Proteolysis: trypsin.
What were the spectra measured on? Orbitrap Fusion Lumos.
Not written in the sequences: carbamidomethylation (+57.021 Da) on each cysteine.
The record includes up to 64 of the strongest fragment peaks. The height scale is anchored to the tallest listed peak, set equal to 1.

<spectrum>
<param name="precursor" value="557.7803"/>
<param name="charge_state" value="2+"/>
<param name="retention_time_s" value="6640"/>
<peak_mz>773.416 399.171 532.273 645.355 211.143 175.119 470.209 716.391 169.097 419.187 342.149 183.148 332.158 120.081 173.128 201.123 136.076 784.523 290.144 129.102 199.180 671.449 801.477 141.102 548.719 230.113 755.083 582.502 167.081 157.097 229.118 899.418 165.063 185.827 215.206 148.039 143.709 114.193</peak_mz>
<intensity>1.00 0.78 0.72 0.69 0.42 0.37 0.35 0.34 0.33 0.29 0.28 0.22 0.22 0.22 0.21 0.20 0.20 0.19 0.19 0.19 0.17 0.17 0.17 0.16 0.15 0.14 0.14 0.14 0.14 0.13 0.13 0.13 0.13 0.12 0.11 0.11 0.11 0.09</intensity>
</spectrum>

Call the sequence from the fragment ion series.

Since the precursor at m/z 557.7803 has charge 2+, its neutral mass is 1113.546 Da.

y-ion ladder, read starting at the C-terminus, from H2O plus a proton (19.018):
y1 175.119: +156.101 = R
y2 290.144: +115.025 = D
y3 419.187: +129.043 = E
y4 532.273: +113.086 = L/I
y5 645.355: +113.082 = L/I
y6 716.391: +71.036 = A
y7 773.416: +57.025 = G
Intact peptide (MH+) less the final y ion: 341.14 = a gap that this step does not resolve

b ladder, starting at 1.007 for a proton, read from the N-terminus:
b 342.149: +341.142 = a gap that this step does not resolve
b 399.171: +57.022 = G
b 470.209: +71.038 = A

Together the steps give <341.142>GALLEDR, with each open stretch written as its mass. Any L could be I.

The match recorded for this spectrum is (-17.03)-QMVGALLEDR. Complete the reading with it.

Gap 341.142 -> (-17.03)-QMV (341.141)
The peptide's calculated mass is 1113.549 Da.

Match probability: 99%
What each peak is: 175.12 [y1 +R] | 290.14 [y2 +D] | 419.19 [y3 +E] | 532.27 [y4 +L] | 645.36 [y5 +L] | 716.39 [y6 +A] | 773.42 [y7 +G] | 342.15 [b3 +(-17.03)-QMV] | 399.17 [b4 +G] | 470.21 [b5 +A] | 129.10 [int VG-CO] | 157.10 [int VG]